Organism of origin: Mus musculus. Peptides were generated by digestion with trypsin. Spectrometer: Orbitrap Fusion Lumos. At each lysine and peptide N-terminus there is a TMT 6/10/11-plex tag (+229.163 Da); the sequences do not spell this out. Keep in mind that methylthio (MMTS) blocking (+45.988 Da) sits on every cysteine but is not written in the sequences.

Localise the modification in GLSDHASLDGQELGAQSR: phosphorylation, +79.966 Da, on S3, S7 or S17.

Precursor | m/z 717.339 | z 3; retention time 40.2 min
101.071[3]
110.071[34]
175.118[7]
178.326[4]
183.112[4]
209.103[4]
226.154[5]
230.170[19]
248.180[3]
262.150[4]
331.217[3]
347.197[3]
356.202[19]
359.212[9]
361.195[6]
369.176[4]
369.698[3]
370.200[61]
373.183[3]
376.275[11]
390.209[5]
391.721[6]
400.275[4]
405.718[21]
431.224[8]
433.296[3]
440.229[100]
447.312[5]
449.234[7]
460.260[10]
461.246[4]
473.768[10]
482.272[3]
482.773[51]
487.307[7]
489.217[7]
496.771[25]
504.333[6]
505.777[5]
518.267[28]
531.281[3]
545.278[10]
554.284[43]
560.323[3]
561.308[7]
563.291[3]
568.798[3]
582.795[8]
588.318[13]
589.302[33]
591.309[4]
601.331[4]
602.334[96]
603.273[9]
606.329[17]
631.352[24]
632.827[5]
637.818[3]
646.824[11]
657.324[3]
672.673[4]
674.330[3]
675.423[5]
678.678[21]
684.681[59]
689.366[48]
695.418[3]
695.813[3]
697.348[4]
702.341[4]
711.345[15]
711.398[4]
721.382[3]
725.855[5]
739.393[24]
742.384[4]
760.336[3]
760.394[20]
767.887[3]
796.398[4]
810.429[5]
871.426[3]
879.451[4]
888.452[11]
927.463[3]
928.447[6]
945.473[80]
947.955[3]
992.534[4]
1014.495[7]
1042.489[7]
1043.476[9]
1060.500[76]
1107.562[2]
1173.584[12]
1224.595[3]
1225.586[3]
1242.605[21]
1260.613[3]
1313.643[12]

The modification resides on S7; written in full, GLSDHAS[Phospho]LDGQELGAQSR. Take b5^2 at 370.200, b4 at 602.334 and b5 at 739.393: this evidence fits S7 and not S3. The signal assigned to y5 at 518.267, y9 at 945.473 and y10 at 1060.500 is compatible with S7 and not with S17.

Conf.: 0.99
Annotated peaks:
m/z 101.071: imm. Q
m/z 110.071: imm. H
m/z 175.118: y1
m/z 209.103: internal HA
m/z 230.170: intact tag
m/z 262.150: y2
m/z 361.195: b5-H2O^2
m/z 370.200: b5^2
m/z 373.183: y3-NH3
m/z 390.209: y3
m/z 400.275: b2
m/z 405.718: b6^2
m/z 440.229: b7-H3PO4^2
m/z 461.246: y4
m/z 487.307: b3
m/z 489.217: b7^2
m/z 496.771: b8-H3PO4^2
m/z 518.267: y5
m/z 554.284: b9-H3PO4^2
m/z 582.795: b10-H3PO4^2
m/z 602.334: b4
m/z 603.273: b9^2
m/z 631.352: y6
m/z 646.824: b11-H3PO4^2
m/z 657.324: y13-H3PO4^2
m/z 684.681: p-H3PO4^3
m/z 695.813: b11^2
m/z 711.398: a5
m/z 721.382: b5-H2O
m/z 725.855: y14-H3PO4^2
m/z 739.393: b5
m/z 742.384: y7-H2O
m/z 760.336: b12^2
m/z 760.394: y7
m/z 767.887: b13-H3PO4^2
m/z 796.398: b14-H3PO4^2
m/z 810.429: b6
m/z 871.426: y8-NH3
m/z 879.451: b7-H3PO4
m/z 888.452: y8
m/z 927.463: y9-H2O
m/z 928.447: y9-NH3
m/z 945.473: y9
m/z 992.534: b8-H3PO4
m/z 1042.489: y10-H2O
m/z 1043.476: y10-NH3
m/z 1060.500: y10
m/z 1107.562: b9-H3PO4
m/z 1173.584: y11
m/z 1242.605: y12-H3PO4
m/z 1313.643: y13-H3PO4